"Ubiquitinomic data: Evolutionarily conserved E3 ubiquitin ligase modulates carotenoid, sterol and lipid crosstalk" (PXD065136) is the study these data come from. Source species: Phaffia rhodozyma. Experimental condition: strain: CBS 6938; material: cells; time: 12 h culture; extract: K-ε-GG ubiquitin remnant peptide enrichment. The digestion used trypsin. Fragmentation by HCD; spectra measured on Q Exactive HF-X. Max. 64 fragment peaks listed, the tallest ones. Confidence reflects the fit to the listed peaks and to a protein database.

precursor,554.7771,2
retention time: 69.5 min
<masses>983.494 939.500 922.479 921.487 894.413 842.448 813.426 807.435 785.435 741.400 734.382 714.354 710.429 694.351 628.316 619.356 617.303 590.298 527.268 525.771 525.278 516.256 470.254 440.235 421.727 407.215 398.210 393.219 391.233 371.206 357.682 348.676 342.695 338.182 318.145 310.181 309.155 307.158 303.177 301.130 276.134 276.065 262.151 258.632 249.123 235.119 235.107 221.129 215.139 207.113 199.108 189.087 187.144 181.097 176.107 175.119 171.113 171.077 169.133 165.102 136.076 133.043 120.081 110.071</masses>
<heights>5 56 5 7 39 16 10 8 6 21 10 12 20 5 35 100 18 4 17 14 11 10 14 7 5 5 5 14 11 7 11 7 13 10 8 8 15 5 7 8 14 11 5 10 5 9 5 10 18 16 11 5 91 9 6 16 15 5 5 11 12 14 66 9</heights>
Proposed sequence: TLC[+57.0215]DPFISR
Match confidence: firm
Modifications: carbamidomethylation on C3 | Elemental formula: C48H77N13O15S | Theoretical neutral mass: 1107.5383 Da | Error: +1.2 ppm | Share of listed intensity explained: 38% | Organism: Phaffia rhodozyma | Observed mass: 1107.540 Da
What each peak is:
120.081 → Imm-F
133.043 → Imm-C(cam)
175.119 → y1
187.144 → a2
215.139 → b2
262.151 → y2
310.181 → y5^2
619.356 → y5
734.382 → y6
894.413 → y7